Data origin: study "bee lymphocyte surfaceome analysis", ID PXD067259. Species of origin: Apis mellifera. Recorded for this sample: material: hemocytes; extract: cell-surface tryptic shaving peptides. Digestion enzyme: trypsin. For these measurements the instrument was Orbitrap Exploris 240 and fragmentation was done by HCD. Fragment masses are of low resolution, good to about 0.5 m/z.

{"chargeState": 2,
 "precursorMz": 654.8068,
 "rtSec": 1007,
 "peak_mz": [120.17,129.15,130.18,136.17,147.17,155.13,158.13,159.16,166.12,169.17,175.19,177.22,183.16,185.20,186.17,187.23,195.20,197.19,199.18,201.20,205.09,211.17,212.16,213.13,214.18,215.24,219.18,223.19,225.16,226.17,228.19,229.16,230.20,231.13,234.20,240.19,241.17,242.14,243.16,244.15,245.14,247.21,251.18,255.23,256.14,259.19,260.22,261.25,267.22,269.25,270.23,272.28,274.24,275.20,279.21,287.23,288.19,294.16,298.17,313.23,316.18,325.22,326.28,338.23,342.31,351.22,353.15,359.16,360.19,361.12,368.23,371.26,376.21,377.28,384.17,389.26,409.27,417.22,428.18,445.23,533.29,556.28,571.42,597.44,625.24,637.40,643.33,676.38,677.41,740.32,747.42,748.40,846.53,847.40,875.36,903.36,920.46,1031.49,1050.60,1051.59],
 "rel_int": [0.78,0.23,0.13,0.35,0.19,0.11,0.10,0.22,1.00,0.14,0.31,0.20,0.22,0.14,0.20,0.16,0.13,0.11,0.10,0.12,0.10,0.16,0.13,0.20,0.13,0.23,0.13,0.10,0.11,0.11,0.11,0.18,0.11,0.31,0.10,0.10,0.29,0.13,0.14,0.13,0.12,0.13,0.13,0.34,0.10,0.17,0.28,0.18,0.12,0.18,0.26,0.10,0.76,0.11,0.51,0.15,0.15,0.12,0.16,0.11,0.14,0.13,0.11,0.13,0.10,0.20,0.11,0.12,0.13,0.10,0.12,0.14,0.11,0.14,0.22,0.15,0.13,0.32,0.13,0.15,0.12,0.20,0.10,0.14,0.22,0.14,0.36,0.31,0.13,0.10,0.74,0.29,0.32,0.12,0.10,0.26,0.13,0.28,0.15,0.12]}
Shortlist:
* EEGFVAGTEDVR - 0.99
Modified residues: none
Chemical formula: C55H85N15O22
Calculated mass: 1307.5994 Da
Precursor mass error: -0.2 ppm
Source protein: Insulin-like growth factor 2 mRNA-binding protein 1 isoform X1 (LOC410398, A0A7M7SRB1)
Position in protein: 479-490
Stretches of unproven order: G7-E9
Marked peaks:
120.17	Imm-F
158.13	y1-NH3
175.19	y1
231.13	a2
241.17	b2-H2O
259.19	b2
274.24	y2
288.19	a3
298.17	b3-H2O
316.18	b3
371.26	y3-H2O
389.26	y3
445.23	b4-H2O
676.38	y6
677.41	y6 13C
747.42	y7
748.40	y7 13C
846.53	y8
847.40	y8 13C
920.46	b9
1050.60	y10
1051.59	y10 13C